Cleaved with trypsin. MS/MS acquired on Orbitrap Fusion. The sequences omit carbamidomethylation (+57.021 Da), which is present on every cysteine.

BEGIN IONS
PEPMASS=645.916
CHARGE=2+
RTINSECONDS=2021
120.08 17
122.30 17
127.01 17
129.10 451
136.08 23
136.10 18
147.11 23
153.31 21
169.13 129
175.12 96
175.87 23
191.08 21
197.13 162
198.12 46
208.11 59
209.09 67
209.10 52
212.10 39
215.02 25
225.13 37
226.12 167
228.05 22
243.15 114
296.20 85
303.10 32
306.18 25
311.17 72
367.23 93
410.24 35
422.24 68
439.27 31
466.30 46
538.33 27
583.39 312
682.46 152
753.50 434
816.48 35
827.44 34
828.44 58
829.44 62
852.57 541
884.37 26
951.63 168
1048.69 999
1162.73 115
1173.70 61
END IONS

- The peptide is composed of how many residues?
  Residues: 12.

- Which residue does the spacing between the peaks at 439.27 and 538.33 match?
  Gap 99.06: valine (V), residue mass 99.07.

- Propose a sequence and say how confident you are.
  - KNPVVAVPVVLR (confidence 0.99)

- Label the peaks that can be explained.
  internal PV-CO (169.13), y1 (175.12), internal PV (197.13), internal NP (212.10), b2-H2O (225.13), b2-NH3 (226.12), b2 (243.15), internal PVV (296.20), internal NPV (311.17), internal PVVA (367.23), internal NPVV (410.24), b4-NH3 (422.24), b4 (439.27), internal PVVAV (466.30), b5 (538.33), y5 (583.39), y6 (682.46), y7 (753.50), y8 (852.57), y9 (951.63), y10 (1048.69), y11 (1162.73)

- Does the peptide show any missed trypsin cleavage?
  No cut occurred after K1, so the count is 1.

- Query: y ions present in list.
  y1, y5, y6, y7, y8, y9, y10 and y11.

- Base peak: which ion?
  Peak at m/z 1048.69, assigned y10: the last 10 residues (PVVAVPVVLR), charge 1+.

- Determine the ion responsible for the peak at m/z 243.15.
  The peak at m/z 243.15 belongs to b2, i.e. the first 2 residues (KN), charge 1+.